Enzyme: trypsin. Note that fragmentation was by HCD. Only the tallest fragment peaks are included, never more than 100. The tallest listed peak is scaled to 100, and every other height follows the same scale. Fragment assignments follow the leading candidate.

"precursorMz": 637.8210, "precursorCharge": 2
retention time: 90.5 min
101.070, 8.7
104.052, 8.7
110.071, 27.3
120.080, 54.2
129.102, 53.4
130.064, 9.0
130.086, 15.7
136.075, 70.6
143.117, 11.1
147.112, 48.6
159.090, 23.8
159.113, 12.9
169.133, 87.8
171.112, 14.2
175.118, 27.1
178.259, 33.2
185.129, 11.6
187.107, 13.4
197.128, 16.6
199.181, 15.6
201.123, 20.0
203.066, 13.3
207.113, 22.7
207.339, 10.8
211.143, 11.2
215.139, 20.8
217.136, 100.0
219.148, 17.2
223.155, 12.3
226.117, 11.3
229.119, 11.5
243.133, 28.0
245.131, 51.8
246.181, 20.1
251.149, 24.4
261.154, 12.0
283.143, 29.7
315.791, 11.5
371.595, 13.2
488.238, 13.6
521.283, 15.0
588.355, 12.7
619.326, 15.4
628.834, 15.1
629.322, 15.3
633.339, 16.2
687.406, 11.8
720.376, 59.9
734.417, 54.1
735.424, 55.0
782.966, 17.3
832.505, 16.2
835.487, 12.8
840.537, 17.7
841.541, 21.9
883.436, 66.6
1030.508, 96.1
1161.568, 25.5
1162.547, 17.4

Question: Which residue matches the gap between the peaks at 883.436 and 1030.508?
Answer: Between the peaks lies a gap of 147.072, matching phenylalanine (F), for which the residue mass is 147.068.

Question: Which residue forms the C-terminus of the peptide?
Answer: K = lysine.

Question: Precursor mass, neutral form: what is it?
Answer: The m/z less the proton mass (1.00728), all multiplied by 2, is 1273.627 Da.

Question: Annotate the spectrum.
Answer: 217.14 [a2] | 1030.51 [y8] | 136.08 [Y immonium] | 883.44 [y7] | 720.38 [y6] | 120.08 [F immonium] | 129.10 [y1-H2O] | 245.13 [b2] | 147.11 [y1] | 130.09 [y1-NH3] | 619.33 [y5] | 488.24 [y4-H2O] | 104.05 [M immonium]

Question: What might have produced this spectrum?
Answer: LMFYTIETEK
Estimated probability: 0.99
Next best: none close

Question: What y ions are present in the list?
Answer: y1, y5, y6, y7 and y8.

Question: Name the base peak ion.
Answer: At m/z 217.136 the ion is a2, which denotes the first 2 residues (LM), charge 1+, minus CO.

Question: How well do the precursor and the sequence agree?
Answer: Compared with the calculated m/z (637.8205), the error amounts to +0.8 ppm.

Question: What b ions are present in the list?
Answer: b2.